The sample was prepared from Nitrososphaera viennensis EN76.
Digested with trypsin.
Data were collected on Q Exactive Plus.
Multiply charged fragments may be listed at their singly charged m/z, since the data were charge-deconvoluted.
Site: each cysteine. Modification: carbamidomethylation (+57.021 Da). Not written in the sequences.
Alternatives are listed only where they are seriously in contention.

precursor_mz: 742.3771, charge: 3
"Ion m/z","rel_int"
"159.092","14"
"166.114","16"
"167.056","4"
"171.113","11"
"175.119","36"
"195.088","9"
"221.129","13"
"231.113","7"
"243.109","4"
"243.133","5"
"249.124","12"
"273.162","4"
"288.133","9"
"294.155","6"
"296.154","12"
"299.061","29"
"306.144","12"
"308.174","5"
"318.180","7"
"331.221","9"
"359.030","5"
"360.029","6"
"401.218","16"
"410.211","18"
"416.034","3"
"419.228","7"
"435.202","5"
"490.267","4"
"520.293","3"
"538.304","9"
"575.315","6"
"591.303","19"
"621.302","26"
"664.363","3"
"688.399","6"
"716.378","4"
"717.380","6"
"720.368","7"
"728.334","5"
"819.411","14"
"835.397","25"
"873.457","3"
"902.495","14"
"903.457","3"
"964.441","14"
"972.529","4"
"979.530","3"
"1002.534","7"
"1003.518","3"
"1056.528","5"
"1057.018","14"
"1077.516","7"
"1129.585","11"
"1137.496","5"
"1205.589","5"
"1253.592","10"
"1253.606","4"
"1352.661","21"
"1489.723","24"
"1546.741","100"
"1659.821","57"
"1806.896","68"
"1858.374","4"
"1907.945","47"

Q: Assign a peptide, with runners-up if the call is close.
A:
- LGFTFLGHVVGYDIDMERR: 99%

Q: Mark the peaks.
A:
166.11,y2 2+
171.11,b2
175.12,y1
195.09,int(GH)
221.13,int(FT-CO)
231.11,int(FT-H2O)
249.12,int(FT)
288.13,int(GFT-H2O)
294.16,int(GHV)
296.15,y4 2+
306.14,int(GFT)
308.17,int(LGH)
318.18,b3
331.22,y2
401.22,b4-H2O
410.21,y6 2+
419.23,b4
591.30,y4
819.41,y6
873.46,b8
972.53,b9
1056.53,y18 2+
1137.50,y9-NH3
1253.59,y10
1352.66,y11
1489.72,y12
1546.74,y13
1659.82,y14
1806.90,y15
1907.95,y16

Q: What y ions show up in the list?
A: y1, y2, y4, y6, y10, y11, y12, y13, y14, y15, y16 and y18.